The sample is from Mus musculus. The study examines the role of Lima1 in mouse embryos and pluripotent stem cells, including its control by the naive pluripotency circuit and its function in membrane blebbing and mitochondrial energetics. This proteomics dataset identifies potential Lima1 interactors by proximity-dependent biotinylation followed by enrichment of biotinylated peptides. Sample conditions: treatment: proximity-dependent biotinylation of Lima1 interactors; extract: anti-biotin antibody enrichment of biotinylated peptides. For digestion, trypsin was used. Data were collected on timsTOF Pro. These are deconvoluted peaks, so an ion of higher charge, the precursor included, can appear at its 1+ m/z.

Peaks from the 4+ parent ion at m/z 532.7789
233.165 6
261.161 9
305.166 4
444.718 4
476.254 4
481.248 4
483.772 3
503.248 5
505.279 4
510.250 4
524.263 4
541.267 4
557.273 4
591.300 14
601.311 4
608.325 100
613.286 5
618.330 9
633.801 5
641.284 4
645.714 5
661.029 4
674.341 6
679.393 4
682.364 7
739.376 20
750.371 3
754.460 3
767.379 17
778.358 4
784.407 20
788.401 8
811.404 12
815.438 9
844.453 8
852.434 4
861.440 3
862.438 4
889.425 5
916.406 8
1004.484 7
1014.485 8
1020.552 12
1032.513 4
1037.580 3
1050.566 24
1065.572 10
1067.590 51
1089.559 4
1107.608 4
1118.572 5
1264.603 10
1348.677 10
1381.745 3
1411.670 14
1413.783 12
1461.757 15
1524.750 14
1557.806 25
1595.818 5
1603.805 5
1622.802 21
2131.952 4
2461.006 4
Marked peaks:
608.33 y5
844.45 y7 +HV
1004.48 y8 +C[+57.0215]
1264.60 y10 +M[+15.9949]L
1411.67 y11 +F
1524.75 y12 +L
811.40 y13^2 +P
261.16 b2 +FL
591.30 y5-17
1557.81 y13-64
852.43 y14-17^2
233.17 a2
510.25 internal LC[+57.0215]HV
618.33 internal PLFM[+15.9949]L
778.36 internal PLFM[+15.9949]LC[+57.0215]
Assignment: FLFVPLFM[+15.9949]LC[+57.0215]HVPQHAR [firm]
Chemical formula: C101H150N26O21S2
Calculated mass: 2127.0910 Da
Precursor mass error: -2.1 ppm
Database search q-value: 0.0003
Protein: Equilibrative nucleoside transporter 2 (Slc29a2, Q61672)
Protein positions: 369-385